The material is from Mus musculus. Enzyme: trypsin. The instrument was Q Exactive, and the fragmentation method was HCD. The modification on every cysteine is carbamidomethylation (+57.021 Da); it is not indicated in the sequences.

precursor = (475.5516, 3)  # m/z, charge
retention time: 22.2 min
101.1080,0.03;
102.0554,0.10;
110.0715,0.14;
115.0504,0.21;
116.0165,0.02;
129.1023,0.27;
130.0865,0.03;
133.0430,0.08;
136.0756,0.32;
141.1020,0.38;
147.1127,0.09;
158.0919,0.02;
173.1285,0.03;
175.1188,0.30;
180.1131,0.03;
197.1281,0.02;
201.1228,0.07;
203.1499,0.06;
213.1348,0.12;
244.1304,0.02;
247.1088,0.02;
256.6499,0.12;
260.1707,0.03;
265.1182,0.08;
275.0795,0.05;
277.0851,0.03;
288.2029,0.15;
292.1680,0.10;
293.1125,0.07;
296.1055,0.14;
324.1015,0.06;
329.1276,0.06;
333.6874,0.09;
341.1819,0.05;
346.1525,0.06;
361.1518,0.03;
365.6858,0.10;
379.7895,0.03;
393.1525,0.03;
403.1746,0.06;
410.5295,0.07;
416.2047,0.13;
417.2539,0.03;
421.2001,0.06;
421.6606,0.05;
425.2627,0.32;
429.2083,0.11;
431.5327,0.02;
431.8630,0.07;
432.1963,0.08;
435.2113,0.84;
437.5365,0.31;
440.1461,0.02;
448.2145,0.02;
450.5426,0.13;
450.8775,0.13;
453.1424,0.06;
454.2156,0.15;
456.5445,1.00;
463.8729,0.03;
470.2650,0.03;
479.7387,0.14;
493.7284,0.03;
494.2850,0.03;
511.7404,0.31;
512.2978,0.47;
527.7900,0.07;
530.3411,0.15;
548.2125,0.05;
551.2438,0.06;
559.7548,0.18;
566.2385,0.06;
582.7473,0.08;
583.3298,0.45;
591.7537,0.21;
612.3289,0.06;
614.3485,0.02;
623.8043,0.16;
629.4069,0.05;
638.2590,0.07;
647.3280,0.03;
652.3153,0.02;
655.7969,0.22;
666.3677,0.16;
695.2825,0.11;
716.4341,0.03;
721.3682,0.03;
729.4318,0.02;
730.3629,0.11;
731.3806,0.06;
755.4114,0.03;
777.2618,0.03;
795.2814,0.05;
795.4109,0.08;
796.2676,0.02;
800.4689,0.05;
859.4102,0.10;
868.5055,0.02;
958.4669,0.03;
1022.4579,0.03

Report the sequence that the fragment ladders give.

Given a precursor m/z of 475.5516 and a charge of 3+, the neutral mass equals 1423.633 Da.

Beginning at water plus a proton (19.018), read the y ions from the C-terminus:
y1 175.1188: +156.1010 = R
y2 288.2029: +113.0841 = L/I
y3 425.2627: +137.0598 = H
y4 512.2978: +87.0351 = S
y5 583.3298: +71.0320 = A
y6 730.3629: +147.0331 = M(+15.99)
y7 859.4102: +129.0473 = E
y8 1022.4579: +163.0477 = Y
Delta mass, final y ion to intact peptide (MH+): 402.18 = unidentified residues

With a proton (1.007) as the starting point, the b ladder from the N-terminus reads:
b 403.1746: +402.1673 = unidentified residues
b 566.2385: +163.0639 = Y
b 695.2825: +129.0440 = E

These steps get as far as {402.1673}YEM[+15.9949]ASHLR, leaving the gaps open. Read L as L or I.

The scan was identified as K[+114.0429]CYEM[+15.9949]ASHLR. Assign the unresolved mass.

402.1673: K[+114.0429]C[+57.0215], 402.169 by calculation
Calculated mass 1423.634 Da; observed 1423.633 Da.

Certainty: 99%
Peak annotations:
y4	512.30
y5	583.33
immonium Y	136.08
y3	425.26
y8^2	511.74
y1	175.12
y9^2	591.75
y9-CH4SO^2	559.75
y6-CH4SO	666.37
p-CH4SO^3	454.22
y2	288.20
immonium H	110.07
y8-CH4SO^2	479.74
y3^2	213.13
y4^2	256.65
y6	730.36
b4	695.28
y7	859.41
y6^2	365.69
immonium E	102.06
y5^2	292.17
y6-CH4SO^2	333.69
y7-CH4SO	795.41
y9-H2O^2	582.75
immonium C(cam)	133.04
b3	566.24
int. CYE	453.14
y7-H2O^2	421.20
b2	403.17
b5^2	421.66
y8	1022.46
y8-CH4SO	958.47
y4-H2O	494.29
y1-NH3	158.09
int. YEM[+15.9949]	440.15